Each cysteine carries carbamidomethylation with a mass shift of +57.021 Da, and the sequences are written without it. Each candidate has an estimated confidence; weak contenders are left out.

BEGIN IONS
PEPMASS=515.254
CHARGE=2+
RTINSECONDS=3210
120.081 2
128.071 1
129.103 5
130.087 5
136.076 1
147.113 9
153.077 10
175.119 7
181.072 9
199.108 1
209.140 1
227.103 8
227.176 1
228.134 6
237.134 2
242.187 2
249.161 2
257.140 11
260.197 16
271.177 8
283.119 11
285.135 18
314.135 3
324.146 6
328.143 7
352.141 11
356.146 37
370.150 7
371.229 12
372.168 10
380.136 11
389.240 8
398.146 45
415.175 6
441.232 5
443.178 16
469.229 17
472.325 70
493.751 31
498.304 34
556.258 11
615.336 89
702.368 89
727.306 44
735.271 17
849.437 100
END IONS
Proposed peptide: (carb)-HFSPEELK - 90%
Formula: C46H68N12O15
Intensity explained: 55%
Bonds covered: 6 of 7
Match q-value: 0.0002
From protein: Alpha-crystallin B chain (CRYAB, P02511)
Position in protein: 83-90
Species: Homo sapiens
Peaks accounted for: y1 at 147.113; y2 at 260.197; y3 at 389.240; y5 at 615.336; y6 at 702.368; y7 at 849.437; b1 at 181.072; b2 at 328.143; b3 at 415.175; y1-H2O at 129.103; y1-NH3 at 130.087; y2-H2O at 242.187; y3-H2O at 371.229; a1 at 153.077; int(PE-CO) at 199.108; int(PE) at 227.103; int(SPE) at 314.135; int(PEE) at 356.146; int(SPEE) at 443.178; int(PEEL) at 469.229; immonium F at 120.081

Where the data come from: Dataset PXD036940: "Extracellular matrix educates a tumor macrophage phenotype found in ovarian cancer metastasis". This sample is of Homo sapiens origin. Protease used: trypsin. The mass spectrometer used for acquisition was Q Exactive.